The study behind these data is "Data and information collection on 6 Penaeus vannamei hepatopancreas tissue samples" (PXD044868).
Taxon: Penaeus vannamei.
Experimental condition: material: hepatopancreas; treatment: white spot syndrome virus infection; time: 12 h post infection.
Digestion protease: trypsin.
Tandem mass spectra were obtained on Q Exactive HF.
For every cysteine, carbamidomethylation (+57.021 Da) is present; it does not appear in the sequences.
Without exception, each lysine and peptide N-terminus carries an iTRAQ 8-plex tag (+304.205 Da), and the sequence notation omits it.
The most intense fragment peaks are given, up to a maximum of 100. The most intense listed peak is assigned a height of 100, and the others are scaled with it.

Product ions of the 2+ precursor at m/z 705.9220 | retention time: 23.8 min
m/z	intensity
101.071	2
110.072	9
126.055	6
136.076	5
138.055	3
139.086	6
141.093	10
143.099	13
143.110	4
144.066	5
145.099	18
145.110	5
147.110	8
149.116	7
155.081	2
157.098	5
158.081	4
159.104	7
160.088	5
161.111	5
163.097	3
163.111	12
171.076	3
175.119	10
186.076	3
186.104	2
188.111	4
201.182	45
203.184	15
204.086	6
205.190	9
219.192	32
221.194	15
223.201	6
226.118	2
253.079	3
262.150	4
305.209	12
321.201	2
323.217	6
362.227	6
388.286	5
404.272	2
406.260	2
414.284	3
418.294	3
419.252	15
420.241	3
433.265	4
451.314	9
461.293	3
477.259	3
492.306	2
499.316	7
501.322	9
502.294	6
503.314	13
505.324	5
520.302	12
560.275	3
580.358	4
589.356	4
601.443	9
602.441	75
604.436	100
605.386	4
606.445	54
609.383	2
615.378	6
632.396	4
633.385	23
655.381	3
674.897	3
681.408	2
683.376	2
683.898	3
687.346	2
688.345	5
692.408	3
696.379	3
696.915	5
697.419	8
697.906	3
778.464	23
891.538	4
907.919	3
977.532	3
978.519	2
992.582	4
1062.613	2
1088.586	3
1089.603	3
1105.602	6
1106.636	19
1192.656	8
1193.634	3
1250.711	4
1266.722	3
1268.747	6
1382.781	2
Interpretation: NTLPTKE, probable
PTMs: only the fixed ones | Molecular formula: C48[13C]14H107N15[15N]2O19 | Calculated monoisotopic mass: 1409.8340 Da | Taxon: Penaeus vannamei | Precursor neutral mass: 1409.829 Da | Order not fixed by the main ion series: none
Annotation: 305.209 -> tag ion; 419.252 -> b1; 492.306 -> a2; 502.294 -> b2-H2O; 520.302 -> b2; 580.358 -> y2; 605.386 -> a3; 615.378 -> b3-H2O; 632.396 -> b6^2; 633.385 -> b3; 681.408 -> y3; 696.915 -> precursor-H2O^2; 697.419 -> precursor-NH3^2; 778.464 -> y4; 891.538 -> y5; 992.582 -> y6